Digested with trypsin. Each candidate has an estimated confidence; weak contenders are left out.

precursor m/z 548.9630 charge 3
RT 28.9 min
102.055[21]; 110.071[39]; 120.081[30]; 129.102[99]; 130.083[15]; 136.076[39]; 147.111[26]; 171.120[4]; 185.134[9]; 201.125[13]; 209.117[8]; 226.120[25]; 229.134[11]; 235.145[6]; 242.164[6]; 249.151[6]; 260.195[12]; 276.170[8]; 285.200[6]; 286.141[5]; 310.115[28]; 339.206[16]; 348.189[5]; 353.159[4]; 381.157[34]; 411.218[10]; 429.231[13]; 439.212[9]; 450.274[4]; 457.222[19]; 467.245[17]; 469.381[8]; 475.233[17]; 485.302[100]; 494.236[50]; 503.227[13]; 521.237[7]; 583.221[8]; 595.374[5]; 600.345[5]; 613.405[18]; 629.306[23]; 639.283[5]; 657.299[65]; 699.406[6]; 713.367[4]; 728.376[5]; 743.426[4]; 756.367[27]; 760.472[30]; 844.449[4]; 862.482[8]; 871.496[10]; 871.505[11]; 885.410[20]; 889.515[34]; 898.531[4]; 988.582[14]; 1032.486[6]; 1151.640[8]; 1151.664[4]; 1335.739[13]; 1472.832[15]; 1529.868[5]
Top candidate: DGHALYVEFKPQLK (prob. 99%)
Molecular formula: C77H117N19O21; Monoisotopic mass: 1643.8671 Da; Precursor mass error: +0.0 ppm; Explained intensity: 73%; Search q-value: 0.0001; Neutral mass: 1643.867 Da
Ions assigned:
102.055[21] (E immonium); 110.071[39] (H immonium); 120.081[30] (F immonium); 129.102[99] (y(1)-18); 130.083[15] (?); 136.076[39] (Y immonium); 147.111[26] (y(1)); 171.120[4] (?); 185.134[9] (?); 201.125[13] (?); 209.117[8] (?); 226.120[25] (int(PQ)); 229.134[11] (?); 235.145[6] (?); 242.164[6] (?); 249.151[6] (?); 260.195[12] (y(2)); 276.170[8] (int(FK)); 285.200[6] (?); 286.141[5] (?); 310.115[28] (b(3)); 339.206[16] (?); 348.189[5] (?); 353.159[4] (a(4)); 381.157[34] (b(4)); 411.218[10] (?); 429.231[13] (?); 439.212[9] (?); 450.274[4] (?); 457.222[19] (?); 467.245[17] (?); 469.381[8] (?); 475.233[17] (?); 485.302[100] (y(4)); 494.236[50] (b(5)); 503.227[13] (?); 521.237[7] (?); 583.221[8] (?); 595.374[5] (?); 600.345[5] (?); 613.405[18] (y(5)); 629.306[23] (b(11)^2); 639.283[5] (b(6)-18); 657.299[65] (b(6)); 699.406[6] (?); 713.367[4] (?); 728.376[5] (a(7)); 743.426[4] (?); 756.367[27] (b(7)); 760.472[30] (y(6)); 844.449[4] (?); 862.482[8] (?); 871.496[10] (?); 871.505[11] (y(7)-18); 885.410[20] (b(8)); 889.515[34] (y(7)); 898.531[4] (?); 988.582[14] (y(8)); 1032.486[6] (b(9)); 1151.640[8] (y(9)); 1151.664[4] (?); 1335.739[13] (?); 1472.832[15] (y(12)); 1529.868[5] (y(13))